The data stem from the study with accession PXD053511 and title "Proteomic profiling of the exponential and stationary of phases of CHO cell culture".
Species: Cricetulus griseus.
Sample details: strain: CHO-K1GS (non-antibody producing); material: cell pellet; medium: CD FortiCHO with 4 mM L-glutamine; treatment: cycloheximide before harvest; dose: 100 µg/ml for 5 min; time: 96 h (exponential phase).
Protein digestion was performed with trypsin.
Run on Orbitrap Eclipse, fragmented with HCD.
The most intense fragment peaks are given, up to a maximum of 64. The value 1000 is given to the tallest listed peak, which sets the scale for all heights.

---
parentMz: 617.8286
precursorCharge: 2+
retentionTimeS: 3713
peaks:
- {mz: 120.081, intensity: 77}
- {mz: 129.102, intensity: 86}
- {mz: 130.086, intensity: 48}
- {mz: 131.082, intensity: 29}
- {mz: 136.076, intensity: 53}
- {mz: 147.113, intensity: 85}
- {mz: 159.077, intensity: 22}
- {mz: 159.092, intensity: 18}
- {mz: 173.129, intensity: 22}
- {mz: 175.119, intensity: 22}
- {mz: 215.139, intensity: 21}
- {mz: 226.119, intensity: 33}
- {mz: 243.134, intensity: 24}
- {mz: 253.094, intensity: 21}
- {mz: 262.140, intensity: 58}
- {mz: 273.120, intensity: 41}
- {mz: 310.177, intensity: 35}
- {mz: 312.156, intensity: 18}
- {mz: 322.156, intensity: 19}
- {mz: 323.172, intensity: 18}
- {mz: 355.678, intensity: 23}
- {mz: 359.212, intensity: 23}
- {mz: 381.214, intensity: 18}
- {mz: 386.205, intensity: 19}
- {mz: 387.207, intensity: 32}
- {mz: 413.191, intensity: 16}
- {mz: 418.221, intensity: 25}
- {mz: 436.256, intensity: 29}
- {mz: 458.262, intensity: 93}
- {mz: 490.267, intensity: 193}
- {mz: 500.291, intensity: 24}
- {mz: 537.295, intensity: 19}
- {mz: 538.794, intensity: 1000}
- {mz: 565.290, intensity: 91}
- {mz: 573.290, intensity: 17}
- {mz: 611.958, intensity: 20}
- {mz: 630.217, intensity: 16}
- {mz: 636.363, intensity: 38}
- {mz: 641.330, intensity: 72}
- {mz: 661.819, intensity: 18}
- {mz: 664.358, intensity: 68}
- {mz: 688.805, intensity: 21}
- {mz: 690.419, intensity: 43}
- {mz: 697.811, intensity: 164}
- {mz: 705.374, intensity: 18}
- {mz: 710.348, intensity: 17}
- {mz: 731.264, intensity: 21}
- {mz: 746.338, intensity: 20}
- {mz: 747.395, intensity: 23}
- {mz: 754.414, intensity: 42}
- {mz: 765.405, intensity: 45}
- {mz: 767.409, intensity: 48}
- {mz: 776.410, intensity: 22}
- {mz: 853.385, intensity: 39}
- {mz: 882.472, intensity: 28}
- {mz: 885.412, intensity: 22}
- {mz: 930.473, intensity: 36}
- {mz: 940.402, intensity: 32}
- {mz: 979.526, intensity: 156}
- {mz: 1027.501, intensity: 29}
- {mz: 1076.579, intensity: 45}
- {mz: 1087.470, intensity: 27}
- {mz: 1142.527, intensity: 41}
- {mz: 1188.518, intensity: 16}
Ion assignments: y1 +K 147.113, y2 +Y 310.177, y5 +PSF 641.330, y6 +L 754.414, y7 +Q 882.472, y8 +P 979.526, y8++ 490.267, y9 +P 1076.579, y9++ 538.794, b2 +SA 159.077, y1-H2O 129.102, y1-NH3 130.086, a2 131.082, int PQ 226.119, int PPQ 323.172, int PPQL 436.256, F immonium 120.081, Y immonium 136.076
ID: SAPPQLPSFYK (0.99)
Elemental formula: C59H87N13O16
Calculated mass: 1233.6394 Da
Precursor mass error: +2.6 ppm
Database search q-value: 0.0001
Taxon: Cricetulus griseus
Neutral mass: 1233.643 Da
Order taken from the database: S1-A2, P7-F9